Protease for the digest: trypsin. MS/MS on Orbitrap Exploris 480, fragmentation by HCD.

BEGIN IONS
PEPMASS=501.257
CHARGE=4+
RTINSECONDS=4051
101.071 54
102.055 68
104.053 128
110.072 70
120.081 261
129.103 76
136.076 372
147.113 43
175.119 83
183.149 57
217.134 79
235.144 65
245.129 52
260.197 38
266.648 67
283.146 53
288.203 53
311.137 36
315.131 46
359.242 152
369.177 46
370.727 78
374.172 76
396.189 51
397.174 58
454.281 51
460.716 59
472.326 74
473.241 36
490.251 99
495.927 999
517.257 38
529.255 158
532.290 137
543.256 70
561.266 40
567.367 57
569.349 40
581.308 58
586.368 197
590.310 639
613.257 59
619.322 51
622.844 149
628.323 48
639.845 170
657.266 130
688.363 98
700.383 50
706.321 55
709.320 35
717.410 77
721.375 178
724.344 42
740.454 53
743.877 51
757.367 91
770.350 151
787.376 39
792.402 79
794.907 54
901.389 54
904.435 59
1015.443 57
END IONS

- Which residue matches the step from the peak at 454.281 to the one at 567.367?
  The spacing comes out at 113.086. That corresponds to leucine or isoleucine (L/I), residue mass 113.084.

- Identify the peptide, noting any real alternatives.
  QGEVFYVPRDEN(+0.98)LGHLK
Probability correct: 0.90

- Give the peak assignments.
  101.071,a1
102.055,imm E
110.072,imm H
120.081,imm F
129.103,y1-H2O
136.076,imm Y
147.113,y1
260.197,y2
315.131,b3
396.189,b4-H2O
397.174,b4-NH3
454.281,y4
543.256,b5-H2O
561.266,b5
567.367,y5
581.308,y10-H2O^2+
590.310,y10^2+
613.257,int. PRDEN(+0.98)
639.845,y11^2+
706.321,b6-H2O
709.320,b12-H2O^2+
721.375,y12^2+
794.907,y13^2+

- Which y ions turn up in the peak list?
  y1, y2, y4, y5, y10, y11, y12 and y13.